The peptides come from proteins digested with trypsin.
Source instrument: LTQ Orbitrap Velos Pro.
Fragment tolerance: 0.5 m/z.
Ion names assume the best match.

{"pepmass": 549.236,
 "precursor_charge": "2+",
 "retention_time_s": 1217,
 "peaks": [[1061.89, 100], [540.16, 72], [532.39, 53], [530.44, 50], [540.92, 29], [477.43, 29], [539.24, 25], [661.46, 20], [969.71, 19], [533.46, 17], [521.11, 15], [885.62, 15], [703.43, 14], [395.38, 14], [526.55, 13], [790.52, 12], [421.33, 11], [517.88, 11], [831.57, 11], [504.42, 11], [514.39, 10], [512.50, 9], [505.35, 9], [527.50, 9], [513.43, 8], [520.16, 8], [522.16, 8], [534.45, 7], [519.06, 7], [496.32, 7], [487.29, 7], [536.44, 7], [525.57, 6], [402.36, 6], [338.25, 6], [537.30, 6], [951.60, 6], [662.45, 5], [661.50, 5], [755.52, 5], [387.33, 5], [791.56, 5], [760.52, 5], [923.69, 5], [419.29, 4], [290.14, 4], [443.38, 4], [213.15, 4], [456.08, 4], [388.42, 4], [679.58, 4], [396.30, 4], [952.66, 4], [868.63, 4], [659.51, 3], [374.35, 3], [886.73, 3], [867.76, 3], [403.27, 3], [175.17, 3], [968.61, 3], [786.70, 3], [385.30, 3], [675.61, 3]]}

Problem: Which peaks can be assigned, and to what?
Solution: 175.17 y1+ +R, 338.25 y2+ +Y, 395.38 y3+ +G, 532.39 y4+ +H, 661.46 y5+ +E, 790.52 y6+ +E, 477.43 y7++ +Y, 521.11 y8++ +S, 703.43 b6+, 760.52 b7+ +G, 514.39 y4-H2O+, 419.29 b4-H2O+, 540.16 prec-H2O++, 396.30 y3+ isotope, 533.46 y4+ isotope, 791.56 y6+ isotope

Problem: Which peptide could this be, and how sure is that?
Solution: GSYEEHGYR, probability 0.99